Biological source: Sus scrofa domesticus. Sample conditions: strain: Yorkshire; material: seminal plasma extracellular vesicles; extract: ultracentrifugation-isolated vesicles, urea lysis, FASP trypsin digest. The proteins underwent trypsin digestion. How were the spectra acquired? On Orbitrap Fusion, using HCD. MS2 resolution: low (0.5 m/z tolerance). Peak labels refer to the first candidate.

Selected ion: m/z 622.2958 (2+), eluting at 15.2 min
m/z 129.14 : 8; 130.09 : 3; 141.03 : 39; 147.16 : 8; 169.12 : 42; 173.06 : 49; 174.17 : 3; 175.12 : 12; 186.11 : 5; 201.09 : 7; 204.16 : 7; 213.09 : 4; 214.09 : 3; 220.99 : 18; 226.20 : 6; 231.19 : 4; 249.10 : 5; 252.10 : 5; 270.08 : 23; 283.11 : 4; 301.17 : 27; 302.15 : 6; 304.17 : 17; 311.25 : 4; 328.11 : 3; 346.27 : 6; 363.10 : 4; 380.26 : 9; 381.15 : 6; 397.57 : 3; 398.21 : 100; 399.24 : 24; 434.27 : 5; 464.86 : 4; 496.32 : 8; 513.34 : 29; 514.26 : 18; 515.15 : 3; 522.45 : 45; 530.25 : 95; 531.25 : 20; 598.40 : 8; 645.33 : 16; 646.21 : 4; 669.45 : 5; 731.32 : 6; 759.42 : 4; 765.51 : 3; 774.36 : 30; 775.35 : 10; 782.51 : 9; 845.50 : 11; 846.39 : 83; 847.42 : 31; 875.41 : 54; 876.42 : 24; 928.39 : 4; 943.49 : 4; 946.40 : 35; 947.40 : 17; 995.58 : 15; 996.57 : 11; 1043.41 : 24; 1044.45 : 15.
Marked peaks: y1 175.12, y2 304.17, y4 530.25, y5 645.33, y6 774.36, y7 875.41, y8 946.40, y9 1043.41, y9(2+) 522.45, b2 201.09, y8-18 928.39, a2 173.06, a3 270.08, y4-17 or y9-18(2+) 513.34, y4 iso1 531.25, y5 iso1 646.21, y6 iso1 775.35, y7 iso1 876.42, y8 iso1 947.40, y9 iso1 1044.45
Interpretation: SIPATEDPEER - 99%
Chemical formula: C51H82N14O22; Bonds covered: 8 of 10; Precursor neutral mass: 1242.577 Da